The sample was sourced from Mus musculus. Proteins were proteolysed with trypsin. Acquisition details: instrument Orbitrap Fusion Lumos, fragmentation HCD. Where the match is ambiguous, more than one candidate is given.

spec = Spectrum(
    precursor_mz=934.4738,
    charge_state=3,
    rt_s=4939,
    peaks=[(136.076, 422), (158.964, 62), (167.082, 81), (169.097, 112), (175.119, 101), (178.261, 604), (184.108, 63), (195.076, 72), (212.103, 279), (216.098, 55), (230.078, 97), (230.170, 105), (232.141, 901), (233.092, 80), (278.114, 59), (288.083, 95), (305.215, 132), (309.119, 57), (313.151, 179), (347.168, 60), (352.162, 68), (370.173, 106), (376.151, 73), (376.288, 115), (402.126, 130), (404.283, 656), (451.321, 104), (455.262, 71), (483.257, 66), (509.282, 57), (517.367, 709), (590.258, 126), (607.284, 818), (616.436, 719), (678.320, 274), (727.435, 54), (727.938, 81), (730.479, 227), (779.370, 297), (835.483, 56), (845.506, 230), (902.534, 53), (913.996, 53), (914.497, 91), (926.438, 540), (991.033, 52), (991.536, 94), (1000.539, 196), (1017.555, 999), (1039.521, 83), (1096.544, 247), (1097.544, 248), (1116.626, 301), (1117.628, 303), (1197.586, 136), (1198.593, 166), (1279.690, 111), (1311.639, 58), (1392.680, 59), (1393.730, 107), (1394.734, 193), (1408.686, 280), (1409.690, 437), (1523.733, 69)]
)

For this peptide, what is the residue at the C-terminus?
Arginine, R.

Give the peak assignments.
y1 +R 175.119
y2 +G 232.141
y3 +D 347.168
y5 +PY 607.284
y6 +A 678.320
y7 +T 779.370
y8 +F 926.438
y9 +I 1039.521
y10 +G 1096.544
y11 +T 1197.586
y12 +N 1311.639
y13 +P 1408.686
b1 +[TMTpro]-V 404.283
b2 +L 517.367
b3 +V 616.436
b4 +N 730.479
b5 +D 845.506
b6 +G 902.534
b7 +D 1017.555
b8 +V 1116.626
b9 +Y 1279.690
b10 +N 1393.730
y5-NH3 590.258
a1 376.288
int AP 169.097
int NP-CO 184.108
int NP 212.103
int NT 216.098
int ND 230.078
int YN 278.114
int DGD 288.083
int PNT 313.151
int PNTG 370.173
int PYD 376.151
int NDGD 402.126
int PNTGI 483.257
imm. Y 136.076
intact tag 305.215
y10 isotope 1097.544
b8 isotope 1117.628
y11 isotope 1198.593
y13 isotope 1409.690

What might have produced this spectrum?
#1 [TMTpro]-VLVNDGDVYNPNTGIFTAPYDGR [very strong, 99%]

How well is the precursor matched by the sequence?
Taking 934.4737 as the calculated m/z, the error equals +0.1 ppm.

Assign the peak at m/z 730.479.
Peak m/z 730.479 -> b4: the first 4 residues (VLVN), charge 1+.